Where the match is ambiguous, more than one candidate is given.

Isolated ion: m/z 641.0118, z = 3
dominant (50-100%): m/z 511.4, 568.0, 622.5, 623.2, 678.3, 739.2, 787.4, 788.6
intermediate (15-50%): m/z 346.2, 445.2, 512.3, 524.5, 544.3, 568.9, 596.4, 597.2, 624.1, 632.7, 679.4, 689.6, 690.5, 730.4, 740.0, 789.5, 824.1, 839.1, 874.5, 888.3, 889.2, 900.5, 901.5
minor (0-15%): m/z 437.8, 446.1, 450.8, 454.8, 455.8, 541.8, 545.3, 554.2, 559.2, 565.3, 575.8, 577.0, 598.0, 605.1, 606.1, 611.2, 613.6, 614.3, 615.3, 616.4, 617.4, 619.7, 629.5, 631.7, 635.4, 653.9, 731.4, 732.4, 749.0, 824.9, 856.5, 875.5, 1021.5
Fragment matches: 346.2 = y3, 437.8 = b9++, 445.2 = y4, 446.1 = y4 isotope, 450.8 = y9++, 511.4 = b10++, 524.5 = y10++, 544.3 = y5, 545.3 = y5 isotope, 565.3 = b6, 568.0 = b11++, 596.4 = b12++, 615.3 = y6, 616.4 = y6 isotope, 622.5 = y12++, 653.9 = b13++, 678.3 = b7, 679.4 = b7 isotope, 689.6 = b14++, 730.4 = y7, 731.4 = y7 isotope, 739.2 = b15++, 787.4 = y8, 788.6 = b16++, 824.1 = b17++, 874.5 = b9, 875.5 = b9 isotope, 888.3 = b18++, 900.5 = y9, 901.5 = y9 isotope, 1021.5 = b10
Top candidate: GADHAIIPVM[Oxidation]LGDAVVAQK
Confidence in the match: 0.99
Other possibilities: nothing close
Mods: oxidation on M10; Calculated monoisotopic mass: 1920.0139 Da; Intensity explained: 71%; Bond coverage: 12 of 18; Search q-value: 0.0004

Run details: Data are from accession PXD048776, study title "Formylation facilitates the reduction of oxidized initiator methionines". The sample was taken from Escherichia coli. Sample conditions: method: C18 nanoLC, Orbitrap Fusion Lumos, positive mode, DDA CID. enzyme=trypsin. Fragmentation: CID. MS2 resolution: low (0.5 m/z tolerance).